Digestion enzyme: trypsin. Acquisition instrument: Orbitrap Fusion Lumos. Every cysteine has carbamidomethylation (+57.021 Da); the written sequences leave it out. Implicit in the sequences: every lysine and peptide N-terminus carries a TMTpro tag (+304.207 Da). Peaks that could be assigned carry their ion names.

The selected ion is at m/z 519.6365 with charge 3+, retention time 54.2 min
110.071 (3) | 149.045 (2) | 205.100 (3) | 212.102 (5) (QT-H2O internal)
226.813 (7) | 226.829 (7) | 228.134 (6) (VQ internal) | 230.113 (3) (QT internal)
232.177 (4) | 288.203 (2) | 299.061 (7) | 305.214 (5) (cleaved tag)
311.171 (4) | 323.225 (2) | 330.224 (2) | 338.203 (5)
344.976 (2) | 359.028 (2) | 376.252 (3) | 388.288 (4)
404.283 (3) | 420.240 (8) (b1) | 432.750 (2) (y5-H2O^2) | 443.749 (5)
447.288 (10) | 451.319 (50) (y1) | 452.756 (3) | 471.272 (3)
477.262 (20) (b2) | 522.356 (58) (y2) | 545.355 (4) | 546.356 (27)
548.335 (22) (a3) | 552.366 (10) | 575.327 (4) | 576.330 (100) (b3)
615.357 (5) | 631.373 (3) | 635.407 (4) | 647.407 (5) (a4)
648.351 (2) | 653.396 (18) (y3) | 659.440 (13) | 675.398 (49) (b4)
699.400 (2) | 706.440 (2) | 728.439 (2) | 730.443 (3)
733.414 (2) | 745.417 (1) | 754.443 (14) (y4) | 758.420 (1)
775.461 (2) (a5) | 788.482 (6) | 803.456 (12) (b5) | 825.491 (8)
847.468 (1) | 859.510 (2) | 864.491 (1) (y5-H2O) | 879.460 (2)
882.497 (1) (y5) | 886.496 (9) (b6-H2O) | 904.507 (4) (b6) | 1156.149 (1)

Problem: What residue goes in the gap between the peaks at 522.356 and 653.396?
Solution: The gap is 131.040, which matches methionine (M), residue mass 131.040.

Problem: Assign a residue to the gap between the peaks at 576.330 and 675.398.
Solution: Subtraction gives 99.068, which matches the residue mass of valine (V) (99.068).

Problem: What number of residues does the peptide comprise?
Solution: Its length is 9 residues.

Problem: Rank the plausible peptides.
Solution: DGVVQTMAK, 99%